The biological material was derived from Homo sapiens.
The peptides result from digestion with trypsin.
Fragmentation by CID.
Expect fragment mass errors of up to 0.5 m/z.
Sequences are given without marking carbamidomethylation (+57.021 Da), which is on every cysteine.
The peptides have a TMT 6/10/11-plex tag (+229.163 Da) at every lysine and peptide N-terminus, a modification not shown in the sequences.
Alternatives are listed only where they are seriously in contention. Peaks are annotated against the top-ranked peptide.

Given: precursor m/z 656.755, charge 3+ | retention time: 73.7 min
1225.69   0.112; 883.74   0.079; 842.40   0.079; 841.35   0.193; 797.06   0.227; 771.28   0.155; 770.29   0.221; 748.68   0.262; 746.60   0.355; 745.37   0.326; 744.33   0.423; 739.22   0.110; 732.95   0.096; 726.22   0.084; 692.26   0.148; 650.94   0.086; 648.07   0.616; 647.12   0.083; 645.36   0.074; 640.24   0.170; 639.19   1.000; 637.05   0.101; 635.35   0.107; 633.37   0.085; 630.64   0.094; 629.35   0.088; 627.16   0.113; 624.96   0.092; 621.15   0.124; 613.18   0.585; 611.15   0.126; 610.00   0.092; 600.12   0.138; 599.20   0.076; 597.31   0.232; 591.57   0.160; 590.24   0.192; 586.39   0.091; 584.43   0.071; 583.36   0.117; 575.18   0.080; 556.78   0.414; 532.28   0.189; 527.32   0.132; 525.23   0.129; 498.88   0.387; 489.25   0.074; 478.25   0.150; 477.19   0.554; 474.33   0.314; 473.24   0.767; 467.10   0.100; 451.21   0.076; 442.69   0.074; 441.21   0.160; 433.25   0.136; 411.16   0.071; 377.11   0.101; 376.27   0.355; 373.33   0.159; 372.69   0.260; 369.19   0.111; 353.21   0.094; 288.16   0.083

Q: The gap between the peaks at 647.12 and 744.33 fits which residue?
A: The spacing of 97.21 matches proline (P), whose residue mass is 97.05.

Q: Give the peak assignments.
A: 376.27 [y1 +K], 477.19 [y2 +T], 590.24 [y3 +I], 647.12 [y4 +G], 744.33 [y5 +P], 372.69 [y5++], 600.12 [y9++], 770.29 [b5], 883.74 [b6 +L], 498.88 [b7++ +I], 556.78 [b8++ +D], 613.18 [b9++ +L], 746.60 [b12++ +PGI], 797.06 [b13++ +T], 629.35 [y4-H2O], 377.11 [y1 M+1], 478.25 [y2 M+1]

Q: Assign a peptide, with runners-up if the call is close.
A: VLNLTLIDLPGITK, near certain, 99%

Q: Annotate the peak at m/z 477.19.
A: It is y2 at m/z 477.19: the last 2 residues (TK), charge 1+.